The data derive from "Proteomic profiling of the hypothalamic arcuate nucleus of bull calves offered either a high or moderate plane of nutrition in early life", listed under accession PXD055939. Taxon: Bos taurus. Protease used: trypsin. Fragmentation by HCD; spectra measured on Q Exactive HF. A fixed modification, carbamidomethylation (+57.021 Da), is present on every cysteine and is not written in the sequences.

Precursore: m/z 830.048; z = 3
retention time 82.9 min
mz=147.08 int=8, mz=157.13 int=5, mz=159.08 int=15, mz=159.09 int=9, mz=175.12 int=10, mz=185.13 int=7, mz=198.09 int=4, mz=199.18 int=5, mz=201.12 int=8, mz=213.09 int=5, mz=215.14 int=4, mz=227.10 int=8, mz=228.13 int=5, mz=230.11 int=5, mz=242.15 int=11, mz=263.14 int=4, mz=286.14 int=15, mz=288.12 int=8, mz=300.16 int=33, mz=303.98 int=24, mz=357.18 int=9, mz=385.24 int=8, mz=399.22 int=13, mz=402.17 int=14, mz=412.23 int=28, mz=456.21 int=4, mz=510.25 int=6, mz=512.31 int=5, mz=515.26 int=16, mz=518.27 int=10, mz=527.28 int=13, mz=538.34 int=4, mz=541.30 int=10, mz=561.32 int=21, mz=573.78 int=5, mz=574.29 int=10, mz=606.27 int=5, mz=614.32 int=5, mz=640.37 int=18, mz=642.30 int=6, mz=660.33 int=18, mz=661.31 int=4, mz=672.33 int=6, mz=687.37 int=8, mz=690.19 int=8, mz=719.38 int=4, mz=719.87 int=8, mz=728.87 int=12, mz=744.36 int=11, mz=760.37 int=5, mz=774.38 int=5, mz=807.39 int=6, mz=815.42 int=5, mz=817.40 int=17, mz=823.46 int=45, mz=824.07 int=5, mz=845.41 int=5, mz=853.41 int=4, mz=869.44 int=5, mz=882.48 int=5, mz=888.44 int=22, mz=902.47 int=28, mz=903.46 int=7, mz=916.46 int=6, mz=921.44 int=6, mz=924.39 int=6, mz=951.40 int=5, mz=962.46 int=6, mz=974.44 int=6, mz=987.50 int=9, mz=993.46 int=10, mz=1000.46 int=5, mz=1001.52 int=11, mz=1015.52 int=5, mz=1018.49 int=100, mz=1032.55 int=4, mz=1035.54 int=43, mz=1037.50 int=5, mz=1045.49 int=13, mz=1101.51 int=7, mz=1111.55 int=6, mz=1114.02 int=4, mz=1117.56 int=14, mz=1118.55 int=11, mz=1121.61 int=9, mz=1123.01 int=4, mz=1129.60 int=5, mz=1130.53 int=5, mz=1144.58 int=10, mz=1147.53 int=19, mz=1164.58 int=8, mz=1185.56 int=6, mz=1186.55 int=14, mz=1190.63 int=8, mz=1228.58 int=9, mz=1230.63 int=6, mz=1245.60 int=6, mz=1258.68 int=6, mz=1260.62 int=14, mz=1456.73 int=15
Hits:
#1 SAESQTSEEDFLEPDPGMHLLR (good)
Modifications: none
Elemental formula: C105H162N28O40S
Calculated mass: 2487.1224 Da
Share of listed intensity explained: 17%
Species: Bos taurus
Order taken from the database: S1-A2, S4-Q5, T6-L12, P14-D15, P16-M18, H19-L21
Annotated peaks:
y1 175.12
y4 538.34
y7 823.46
y7++ 412.23
y9 1035.54
y9++ 518.27
y10 1164.58
y17++ 993.46
b2 159.08
b3 288.12
y10-H2O++ 573.78
Apparently also in the isolation window: ALDIQVPNFPADETK (2+, m/z 829.43): b2 185.13, b3 300.16, b5 541.30, b6 640.37, y7 807.39, y9 1018.49